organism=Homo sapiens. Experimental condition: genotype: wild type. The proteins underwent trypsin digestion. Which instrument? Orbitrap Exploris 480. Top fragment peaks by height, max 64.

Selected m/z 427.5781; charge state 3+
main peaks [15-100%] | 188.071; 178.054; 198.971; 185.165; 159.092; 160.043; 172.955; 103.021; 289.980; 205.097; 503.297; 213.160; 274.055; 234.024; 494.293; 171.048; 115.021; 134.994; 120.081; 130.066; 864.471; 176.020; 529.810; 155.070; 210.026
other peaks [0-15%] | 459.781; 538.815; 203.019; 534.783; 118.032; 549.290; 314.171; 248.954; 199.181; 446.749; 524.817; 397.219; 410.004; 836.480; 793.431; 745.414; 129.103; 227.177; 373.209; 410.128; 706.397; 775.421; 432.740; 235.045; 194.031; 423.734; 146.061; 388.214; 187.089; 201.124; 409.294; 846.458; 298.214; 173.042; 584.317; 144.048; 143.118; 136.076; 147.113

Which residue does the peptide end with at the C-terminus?
That is tryptophan (W).

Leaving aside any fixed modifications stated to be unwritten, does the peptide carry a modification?
Nope.

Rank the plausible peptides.
- LVLIRHGESAW: 99%

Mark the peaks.
159.092 immonium W
185.165 a2
187.089 y1-H2O
205.097 y1
213.160 b2
459.781 b8²⁺
494.293 b9-H2O²⁺
503.297 b9²⁺
529.810 b10-H2O²⁺
534.783 y9²⁺
538.815 b10²⁺
584.317 y10²⁺

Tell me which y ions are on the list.
y1, y9 and y10.

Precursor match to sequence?
The calculated value is m/z 427.5752, and the resulting error is +6.8 ppm.

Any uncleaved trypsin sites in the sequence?
1 (after R5).

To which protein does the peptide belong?
Phosphoglycerate mutase 1 (PGAM1, P18669), residues 6 to 16.